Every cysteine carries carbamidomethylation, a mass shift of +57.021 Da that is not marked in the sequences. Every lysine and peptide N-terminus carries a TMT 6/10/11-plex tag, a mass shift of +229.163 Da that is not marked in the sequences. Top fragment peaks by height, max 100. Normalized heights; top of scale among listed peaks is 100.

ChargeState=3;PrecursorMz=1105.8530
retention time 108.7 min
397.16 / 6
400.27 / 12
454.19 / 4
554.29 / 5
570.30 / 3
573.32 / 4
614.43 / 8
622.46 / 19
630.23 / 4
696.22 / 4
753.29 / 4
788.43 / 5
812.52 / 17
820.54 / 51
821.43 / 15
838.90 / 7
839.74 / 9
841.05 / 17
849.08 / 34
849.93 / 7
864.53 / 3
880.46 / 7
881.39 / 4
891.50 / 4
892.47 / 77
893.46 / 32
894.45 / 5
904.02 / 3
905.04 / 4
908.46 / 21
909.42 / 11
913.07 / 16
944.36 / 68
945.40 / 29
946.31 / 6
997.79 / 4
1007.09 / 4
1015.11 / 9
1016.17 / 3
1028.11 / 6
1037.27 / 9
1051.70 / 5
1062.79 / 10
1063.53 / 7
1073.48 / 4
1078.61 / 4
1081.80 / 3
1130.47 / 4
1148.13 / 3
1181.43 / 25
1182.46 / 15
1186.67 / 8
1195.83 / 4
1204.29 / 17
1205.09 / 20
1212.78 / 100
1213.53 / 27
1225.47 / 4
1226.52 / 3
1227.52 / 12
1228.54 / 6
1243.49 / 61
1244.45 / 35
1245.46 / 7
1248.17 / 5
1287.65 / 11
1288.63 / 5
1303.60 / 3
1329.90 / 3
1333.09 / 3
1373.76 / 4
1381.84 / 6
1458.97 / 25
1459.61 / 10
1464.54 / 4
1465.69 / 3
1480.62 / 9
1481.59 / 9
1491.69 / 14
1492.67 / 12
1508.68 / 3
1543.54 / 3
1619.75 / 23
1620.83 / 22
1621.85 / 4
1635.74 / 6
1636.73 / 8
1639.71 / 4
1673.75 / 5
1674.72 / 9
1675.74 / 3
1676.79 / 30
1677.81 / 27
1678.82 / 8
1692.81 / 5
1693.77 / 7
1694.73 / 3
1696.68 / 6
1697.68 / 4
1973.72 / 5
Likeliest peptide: GLPGPP(+15.99)GAP(+15.99)GPQGFQGPP(+15.99)GEP(+15.99)GEP(+15.99)GGSGPM(+15.99)GPR
How sure: 40%
Competing matches: GLPGPP(+15.99)GAP(+15.99)GPQGFQGPP(+15.99)GEP(+15.99)GEP(+15.99)GGSGP(+15.99)MGPR - 15%; GLPGPP(+15.99)GAP(+15.99)GPQGFQGPP(+15.99)GEP(+15.99)GEP(+15.99)GGSGPMGP(+15.99)R - 15%
Ion assignments (top candidate):
m/z 400.27: b2
m/z 554.29: b4
m/z 573.32: y5
m/z 622.46: y13++
m/z 630.23: y6
m/z 820.54: y17++
m/z 838.90: b16++
m/z 839.74: y18-H2O++
m/z 849.08: y18++
m/z 892.47: b8
m/z 893.46: b8 M+1
m/z 913.07: y19++
m/z 944.36: y10
m/z 945.40: y10 M+1
m/z 1015.11: y21++
m/z 1028.11: b20-H2O++
m/z 1037.27: b20++
m/z 1073.48: y11
m/z 1130.47: y12
m/z 1186.67: b23++
m/z 1212.78: y25++
m/z 1225.47: y13-H2O
m/z 1243.49: y13
m/z 1244.45: y13 M+1
m/z 1248.17: y26++
m/z 1287.65: b12
m/z 1288.63: b12 M+1
m/z 1333.09: y28++
m/z 1458.97: y31++
m/z 1491.69: b14
m/z 1492.67: b14 M+1
m/z 1619.75: b15
m/z 1620.83: b15 M+1
m/z 1639.71: y17
m/z 1676.79: b16
m/z 1677.81: b16 M+1
m/z 1696.68: y18
m/z 1697.68: y18 M+1

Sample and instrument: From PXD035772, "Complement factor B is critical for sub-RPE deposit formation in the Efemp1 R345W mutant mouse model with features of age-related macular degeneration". Biological source: Mus musculus. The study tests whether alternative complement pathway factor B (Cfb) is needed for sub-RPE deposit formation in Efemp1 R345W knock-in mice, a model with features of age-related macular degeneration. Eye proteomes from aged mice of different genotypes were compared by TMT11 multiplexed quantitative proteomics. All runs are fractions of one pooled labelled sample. Digestion: trypsin. Spectra from Orbitrap Fusion Lumos, fragmentation method CID. The fragment scans are low resolution (about ±0.5 m/z).